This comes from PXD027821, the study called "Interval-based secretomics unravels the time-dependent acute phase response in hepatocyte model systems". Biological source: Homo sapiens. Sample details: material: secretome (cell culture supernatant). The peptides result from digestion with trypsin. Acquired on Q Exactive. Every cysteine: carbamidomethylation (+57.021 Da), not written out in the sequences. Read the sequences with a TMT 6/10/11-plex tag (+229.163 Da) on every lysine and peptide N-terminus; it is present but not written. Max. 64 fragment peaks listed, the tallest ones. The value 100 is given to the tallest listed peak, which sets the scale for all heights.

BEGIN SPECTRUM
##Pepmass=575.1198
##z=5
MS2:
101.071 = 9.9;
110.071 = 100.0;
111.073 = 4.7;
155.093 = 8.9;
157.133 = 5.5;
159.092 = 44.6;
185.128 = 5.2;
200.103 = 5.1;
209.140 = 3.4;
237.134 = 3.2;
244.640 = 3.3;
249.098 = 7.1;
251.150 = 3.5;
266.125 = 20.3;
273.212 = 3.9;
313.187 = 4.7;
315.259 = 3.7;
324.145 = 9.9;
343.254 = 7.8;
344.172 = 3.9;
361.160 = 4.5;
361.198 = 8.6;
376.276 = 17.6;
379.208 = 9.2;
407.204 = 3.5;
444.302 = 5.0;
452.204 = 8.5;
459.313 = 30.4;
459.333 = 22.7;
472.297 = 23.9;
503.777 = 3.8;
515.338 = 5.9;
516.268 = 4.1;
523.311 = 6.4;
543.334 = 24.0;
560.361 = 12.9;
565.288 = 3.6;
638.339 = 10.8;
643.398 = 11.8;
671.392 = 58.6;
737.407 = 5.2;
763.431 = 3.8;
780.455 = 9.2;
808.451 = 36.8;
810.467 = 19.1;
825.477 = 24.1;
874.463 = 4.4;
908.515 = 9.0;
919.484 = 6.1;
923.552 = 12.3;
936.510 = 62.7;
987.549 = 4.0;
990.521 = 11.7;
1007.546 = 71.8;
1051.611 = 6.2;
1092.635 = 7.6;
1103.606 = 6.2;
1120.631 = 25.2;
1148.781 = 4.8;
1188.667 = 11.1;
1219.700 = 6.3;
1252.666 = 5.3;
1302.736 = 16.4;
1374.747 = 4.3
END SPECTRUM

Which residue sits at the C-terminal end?
K (lysine).

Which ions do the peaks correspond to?
376.276 y1; 523.311 y2; 638.339 y3; 737.407 y4; 874.463 y5; 987.549 y6; 1252.666 y8; 343.254 b1; 472.297 b2; 543.334 b3; 671.392 b4; 808.451 b5; 936.510 b6; 1007.546 b7; 1120.631 b8; 1219.700 b9; 810.467 b12^2; 459.313 y2-64; 923.552 y6-64; 1051.611 y7-64; 1188.667 y8-64; 1374.747 y9-64; 919.484 b6-17; 990.521 b7-17; 1103.606 b8-17; 1302.736 b10-18; 315.259 a1; 444.302 a2; 515.338 a3; 643.398 a4; 780.455 a5; 908.515 a6; 1092.635 a8; 157.133 internal AL-28; 185.128 internal AL; 200.103 internal AQ; 209.140 internal HV-28; 237.134 internal HV; 251.150 internal LH; 266.125 internal QH; 313.187 internal QAL; 324.145 internal WH; 379.208 internal HQL; 452.204 internal WHQ; 516.268 internal HQLH; 565.288 internal LWHQ; 101.071 immonium Q; 110.071 immonium H; 159.092 immonium W; 111.073 immonium H isotope

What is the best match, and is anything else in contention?
LEAQHQALVTLWHQLHVDM(ox)K
How sure: 0.99
Alternative assignments: nothing close

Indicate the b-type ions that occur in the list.
b1, b2, b3, b4, b5, b6, b7, b8, b9 and b12.

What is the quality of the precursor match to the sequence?
Computed m/z 575.1199, giving -0.2 ppm error.

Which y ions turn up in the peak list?
y1, y2, y3, y4, y5, y6 and y8.

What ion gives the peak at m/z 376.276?
m/z 376.276 corresponds to y1, i.e. the last residue (K), charge 1+.